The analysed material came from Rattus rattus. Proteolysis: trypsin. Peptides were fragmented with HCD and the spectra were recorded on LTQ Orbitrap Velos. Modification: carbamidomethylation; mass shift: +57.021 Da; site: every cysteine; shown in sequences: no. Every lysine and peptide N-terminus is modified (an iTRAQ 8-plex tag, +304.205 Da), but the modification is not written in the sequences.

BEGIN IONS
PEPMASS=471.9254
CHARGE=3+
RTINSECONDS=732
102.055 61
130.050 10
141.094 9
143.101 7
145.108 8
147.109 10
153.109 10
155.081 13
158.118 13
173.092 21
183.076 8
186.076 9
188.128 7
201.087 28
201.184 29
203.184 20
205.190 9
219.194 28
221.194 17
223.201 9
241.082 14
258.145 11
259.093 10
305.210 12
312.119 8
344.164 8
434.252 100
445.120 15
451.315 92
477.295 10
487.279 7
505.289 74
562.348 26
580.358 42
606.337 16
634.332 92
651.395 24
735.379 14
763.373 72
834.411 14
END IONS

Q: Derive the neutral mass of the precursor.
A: That works out to 1412.754 Da: (m/z − 1.00728) × 3.

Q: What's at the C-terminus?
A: Residue: lysine (K).

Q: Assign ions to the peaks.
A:
y1: 451.315
y2: 580.358
y3: 651.395
b1: 434.252
b2: 505.289
b3: 634.332
b4: 763.373
b5: 834.411
y2-H2O: 562.348
b2-H2O: 487.279
a2: 477.295
a3: 606.337
a4: 735.379
internal AE-CO: 173.092
internal AE-H2O: 183.076
internal AE: 201.087
internal EE-H2O: 241.082
internal EE: 259.093
immonium E: 102.055
whole tag: 305.210

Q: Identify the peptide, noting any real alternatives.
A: EAEEAEK
P(correct): 99%
Other possibilities: none

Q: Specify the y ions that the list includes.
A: y1, y2 and y3.

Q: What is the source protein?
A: RWD domain-containing protein 1 (Rwdd1, Q99ND9, Rattus norvegicus), residues 132 to 138.

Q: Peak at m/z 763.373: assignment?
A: The peak at m/z 763.373 belongs to b4, i.e. the first 4 residues (EAEE), charge 1+.

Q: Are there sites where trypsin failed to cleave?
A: No.